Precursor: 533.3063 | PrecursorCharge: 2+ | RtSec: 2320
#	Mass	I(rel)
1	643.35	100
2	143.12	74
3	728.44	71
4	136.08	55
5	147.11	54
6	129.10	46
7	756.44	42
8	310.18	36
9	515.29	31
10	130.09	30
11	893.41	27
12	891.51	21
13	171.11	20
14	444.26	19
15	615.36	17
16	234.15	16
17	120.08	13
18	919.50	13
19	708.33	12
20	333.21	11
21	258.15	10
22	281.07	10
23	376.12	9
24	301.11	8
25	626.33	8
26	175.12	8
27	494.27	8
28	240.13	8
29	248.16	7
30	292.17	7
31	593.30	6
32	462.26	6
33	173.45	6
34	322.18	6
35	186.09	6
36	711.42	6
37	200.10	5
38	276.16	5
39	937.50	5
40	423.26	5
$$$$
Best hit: RSTVAQIYK
ID confidence: firm, 99%
Could also be: -
Chemical formula: C47H80N14O14; Monoisotopic mass: 1064.5978 Da; Matched intensity: 79%; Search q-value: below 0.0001; From protein: ATP synthase subunit alpha (atpA, Q8RGE0); Residues: 202-210; Organism: Fusobacterium nucleatum; Measured neutral mass: 1064.598 Da
Peak identities: 643.35 = b6+; 143.12 = internal-VA-CO; 728.44 = a7+; 136.08 = Y immonium; 147.11 = y1+; 129.10 = y1-H2O+; 756.44 = b7+; 310.18 = y2+; 515.29 = b5+; 130.09 = y1-NH3+; 891.51 = a8+; 171.11 = internal-VA; 444.26 = b4+; 615.36 = a6+; 919.50 = b8+; 258.15 = b5++; 626.33 = b6-NH3+; 292.17 = y2-H2O+; 322.18 = b6++; 200.10 = internal-AQ; 423.26 = y3+

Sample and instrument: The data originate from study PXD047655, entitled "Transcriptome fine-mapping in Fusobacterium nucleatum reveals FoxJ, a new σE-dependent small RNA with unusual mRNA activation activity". organism=Fusobacterium nucleatum subsp. nucleatum ATCC 23726. enzyme=trypsin. Note that the data were acquired on Orbitrap Fusion with HCD fragmentation.